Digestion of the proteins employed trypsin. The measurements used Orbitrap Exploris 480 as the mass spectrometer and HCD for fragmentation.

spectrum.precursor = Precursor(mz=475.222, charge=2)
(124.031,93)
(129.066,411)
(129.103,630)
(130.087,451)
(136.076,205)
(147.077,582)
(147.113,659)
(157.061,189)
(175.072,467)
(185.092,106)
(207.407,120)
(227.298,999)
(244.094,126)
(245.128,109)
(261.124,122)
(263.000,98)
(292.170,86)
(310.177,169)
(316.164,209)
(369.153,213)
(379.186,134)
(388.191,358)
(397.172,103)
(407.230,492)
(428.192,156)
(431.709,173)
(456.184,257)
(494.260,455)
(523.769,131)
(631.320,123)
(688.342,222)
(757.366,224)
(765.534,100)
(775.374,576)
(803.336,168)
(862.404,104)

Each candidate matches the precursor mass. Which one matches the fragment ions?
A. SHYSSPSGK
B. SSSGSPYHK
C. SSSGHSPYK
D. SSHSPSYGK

C fits best.

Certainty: 99%
Annotated peaks:
129.103  y1-H2O
130.087  y1-NH3
136.076  immonium Y
147.077  a2
147.113  y1
157.061  b2-H2O
175.072  b2
185.092  internal SP
244.094  b3-H2O
261.124  internal PY
310.177  y2
316.164  y5 2+
369.153  internal SSGH
379.186  y7-H2O 2+
388.191  y7 2+
407.230  y3
428.192  a5
431.709  y8 2+
456.184  b5
494.260  y4
631.320  y5
688.342  y6
757.366  y7-H2O
775.374  y7
803.336  b8
862.404  y8